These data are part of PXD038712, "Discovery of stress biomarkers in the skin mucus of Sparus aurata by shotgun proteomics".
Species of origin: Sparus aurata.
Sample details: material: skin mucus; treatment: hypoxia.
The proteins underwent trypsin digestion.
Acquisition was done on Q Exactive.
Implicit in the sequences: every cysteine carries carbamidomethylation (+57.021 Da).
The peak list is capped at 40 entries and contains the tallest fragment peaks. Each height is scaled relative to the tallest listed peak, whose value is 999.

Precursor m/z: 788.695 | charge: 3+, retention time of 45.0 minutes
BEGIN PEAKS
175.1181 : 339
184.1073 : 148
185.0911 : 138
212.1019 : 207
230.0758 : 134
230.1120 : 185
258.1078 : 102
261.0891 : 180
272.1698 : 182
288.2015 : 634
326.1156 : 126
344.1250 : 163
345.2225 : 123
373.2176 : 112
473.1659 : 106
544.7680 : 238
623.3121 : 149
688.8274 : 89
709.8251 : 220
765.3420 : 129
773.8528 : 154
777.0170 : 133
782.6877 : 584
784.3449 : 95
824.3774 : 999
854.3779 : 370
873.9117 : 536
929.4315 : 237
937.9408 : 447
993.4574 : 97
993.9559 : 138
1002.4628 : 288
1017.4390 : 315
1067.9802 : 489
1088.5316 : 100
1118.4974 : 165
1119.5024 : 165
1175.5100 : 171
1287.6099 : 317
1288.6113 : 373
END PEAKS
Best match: QTMEQVTQSQDQIEEERER (confident)
Modifications: none; Monoisotopic mass: 2363.0659 Da; Backbone bonds with an ion: 10 of 18; Taxon: Sparus aurata
Assigned peaks: 175.1181 [y1], 1088.5316 [y8], 544.7680 [y8 2+], 709.8251 [y11 2+], 773.8528 [y12 2+], 824.3774 [y13 2+], 873.9117 [y14 2+], 937.9408 [y15 2+], 1002.4628 [y16 2+], 1067.9802 [y17 2+], 1118.4974 [y18 2+], 230.1120 [b2], 765.3420 [y12-NH3 2+], 929.4315 [y15-NH3 2+], 993.4574 [y16-H2O 2+], 993.9559 [y16-NH3 2+], 212.1019 [b2-H2O], 344.1250 [b3-NH3], 473.1659 [b4-NH3], 782.6877 [precursor-H2O 3+], 258.1078 [EQ internal], 261.0891 [ME internal]